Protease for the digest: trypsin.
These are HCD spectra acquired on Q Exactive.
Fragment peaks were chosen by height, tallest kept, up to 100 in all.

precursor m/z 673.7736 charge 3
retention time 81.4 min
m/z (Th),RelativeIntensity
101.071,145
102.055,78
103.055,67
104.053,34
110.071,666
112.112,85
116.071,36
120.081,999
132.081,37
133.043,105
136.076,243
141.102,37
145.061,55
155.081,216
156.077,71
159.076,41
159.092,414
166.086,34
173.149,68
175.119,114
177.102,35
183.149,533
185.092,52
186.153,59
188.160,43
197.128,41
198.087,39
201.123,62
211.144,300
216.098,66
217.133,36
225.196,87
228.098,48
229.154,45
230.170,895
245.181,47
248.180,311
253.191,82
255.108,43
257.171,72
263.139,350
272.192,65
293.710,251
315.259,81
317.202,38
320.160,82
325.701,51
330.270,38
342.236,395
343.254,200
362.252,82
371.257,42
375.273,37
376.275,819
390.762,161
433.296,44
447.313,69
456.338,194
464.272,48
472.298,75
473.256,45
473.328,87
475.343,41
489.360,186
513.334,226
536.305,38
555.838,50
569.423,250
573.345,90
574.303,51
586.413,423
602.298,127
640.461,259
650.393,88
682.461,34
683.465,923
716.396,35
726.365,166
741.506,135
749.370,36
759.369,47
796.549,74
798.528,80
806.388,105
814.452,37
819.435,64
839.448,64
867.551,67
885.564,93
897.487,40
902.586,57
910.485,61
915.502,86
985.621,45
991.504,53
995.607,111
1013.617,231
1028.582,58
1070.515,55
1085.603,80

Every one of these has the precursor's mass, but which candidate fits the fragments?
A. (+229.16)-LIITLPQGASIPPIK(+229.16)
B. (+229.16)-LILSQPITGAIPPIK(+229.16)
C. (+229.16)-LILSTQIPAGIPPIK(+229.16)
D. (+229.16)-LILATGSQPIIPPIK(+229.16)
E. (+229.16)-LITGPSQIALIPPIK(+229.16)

The answer is (+229.16)-LILATGSQPIIPPIK(+229.16), option D. In terms of matched b and y ions, the counts are 11 for A, 12 for B, 12 for C, 16 for D and 10 for E.

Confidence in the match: 0.99
Marked peaks:
- 376.275: y1 +K(+229.16)
- 489.360: y2 +I
- 245.181: y2++
- 586.413: y3 +P
- 293.710: y3++
- 683.465: y4 +P
- 342.236: y4++
- 796.549: y5 +I
- 343.254: b1 +(+229.16)-L
- 456.338: b2 +I
- 569.423: b3 +L
- 640.461: b4 +A
- 741.506: b5 +T
- 798.528: b6 +G
- 885.564: b7 +S
- 1013.617: b8 +Q
- 867.551: b7-H2O
- 995.607: b8-H2O
- 315.259: a1
- 985.621: a8
- 101.071: immonium Q
- 230.170: whole tag